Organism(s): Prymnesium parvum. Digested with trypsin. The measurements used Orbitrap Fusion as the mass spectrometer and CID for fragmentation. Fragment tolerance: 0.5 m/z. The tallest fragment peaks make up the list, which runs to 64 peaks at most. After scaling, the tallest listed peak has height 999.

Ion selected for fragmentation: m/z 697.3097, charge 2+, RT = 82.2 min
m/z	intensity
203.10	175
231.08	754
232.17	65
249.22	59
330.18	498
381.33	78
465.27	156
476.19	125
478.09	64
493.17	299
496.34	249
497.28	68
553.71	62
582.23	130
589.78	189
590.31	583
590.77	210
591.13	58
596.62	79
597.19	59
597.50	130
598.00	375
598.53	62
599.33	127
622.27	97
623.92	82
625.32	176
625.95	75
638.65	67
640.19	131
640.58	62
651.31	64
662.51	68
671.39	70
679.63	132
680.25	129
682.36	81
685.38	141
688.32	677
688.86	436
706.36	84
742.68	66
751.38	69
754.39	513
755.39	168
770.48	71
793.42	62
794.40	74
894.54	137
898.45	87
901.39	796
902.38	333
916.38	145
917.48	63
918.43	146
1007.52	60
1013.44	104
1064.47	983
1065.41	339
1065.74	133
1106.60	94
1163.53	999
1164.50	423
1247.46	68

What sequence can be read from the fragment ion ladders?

Given a precursor m/z of 697.3097 and a charge of 2+, the neutral mass equals 1392.605 Da.

From a start of water plus a proton (19.018), the y ions read from the C-terminal end:
y(n) 381.33: +362.31 = an open gap
y(n) 496.34: +115.01 = D
y(n) 625.32: +128.98 = E
y(n) 754.39: +129.07 = E
y(n) 901.39: +147.00 = F
y(n) 1064.47: +163.08 = Y
y(n) 1163.53: +99.06 = V
Beyond the last y ion, up to the whole peptide (MH+): 230.08 = tentatively D + D, or E + T, or M + V, order unknown

Beginning at a proton (1.007), read the b ions from the N-terminus:
b2 231.08: +230.07 = tentatively D + D, or E + T, or M + V, order unknown
b3 330.18: +99.10 = V
b4 493.17: +162.99 = Y
b5 640.19: +147.02 = F
b7 898.45: +258.26 = tentatively E + E
b8 1013.44: +114.99 = D
b10 1247.46: +234.02 = tentatively A + Y, or F + S, or H + P, or M(+15.99) + S, order unknown
The gap from the last b ion to the whole peptide (MH+, less water) is 128.14, which corresponds to K/Q

Together the steps give <230.07>VYFEED<234.02>(K/Q), with each open stretch written as its mass.

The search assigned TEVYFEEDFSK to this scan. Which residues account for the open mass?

230.07: TE, 230.090 by calculation
234.02: FS, 234.100 by calculation
Calculated mass 1392.609 Da; observed 1392.605 Da.

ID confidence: 0.99
Matched peaks:
m/z 203.10: a2
m/z 231.08: b2
m/z 330.18: b3
m/z 381.33: y3
m/z 465.27: a4
m/z 476.19: b4-NH3
m/z 493.17: b4
m/z 496.34: y4
m/z 497.28: y4 isotope
m/z 582.23: y9++
m/z 622.27: b5-H2O
m/z 625.32: y5
m/z 640.19: b5
m/z 688.32: p-H2O++
m/z 751.38: b6-H2O
m/z 754.39: y6
m/z 755.39: y6 isotope
m/z 898.45: b7
m/z 901.39: y7
m/z 902.38: y7 isotope
m/z 1013.44: b8
m/z 1064.47: y8
m/z 1065.41: y8 isotope
m/z 1163.53: y9
m/z 1164.50: y9 isotope
m/z 1247.46: b10